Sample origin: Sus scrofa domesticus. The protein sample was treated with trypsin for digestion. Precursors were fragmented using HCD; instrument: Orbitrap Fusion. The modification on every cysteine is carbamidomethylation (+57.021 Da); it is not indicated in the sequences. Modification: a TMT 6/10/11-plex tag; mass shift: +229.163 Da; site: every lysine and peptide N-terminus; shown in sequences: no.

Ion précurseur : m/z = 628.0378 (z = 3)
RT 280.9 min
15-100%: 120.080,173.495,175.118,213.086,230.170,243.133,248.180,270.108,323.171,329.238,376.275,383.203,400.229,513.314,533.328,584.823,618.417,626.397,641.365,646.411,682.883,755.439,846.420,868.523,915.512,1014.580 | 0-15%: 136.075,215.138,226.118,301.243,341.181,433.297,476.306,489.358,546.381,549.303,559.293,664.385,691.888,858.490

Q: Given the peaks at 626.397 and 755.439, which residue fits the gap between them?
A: The gap amounts to 129.042; the matching residue is glutamate (E) at residue mass 129.043.

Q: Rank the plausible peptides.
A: VFGIPDGVLELIPQR
Assignment confidence: 99%
Close rivals: -

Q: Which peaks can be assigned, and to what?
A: 120.080 = imm F; 175.118 = y1; 213.086 = internal-PD; 215.138 = internal-LE-CO; 226.118 = internal-PQ; 230.170 = whole tag; 243.133 = internal-LE; 270.108 = internal-PDG; 301.243 = a1; 329.238 = b1; 383.203 = y3-NH3; 400.229 = y3; 476.306 = b2; 513.314 = y4; 533.328 = b3; 618.417 = a4; 626.397 = y5; 646.411 = b4; 755.439 = y6; 858.490 = b6; 868.523 = y7; 915.512 = b7; 1014.580 = b8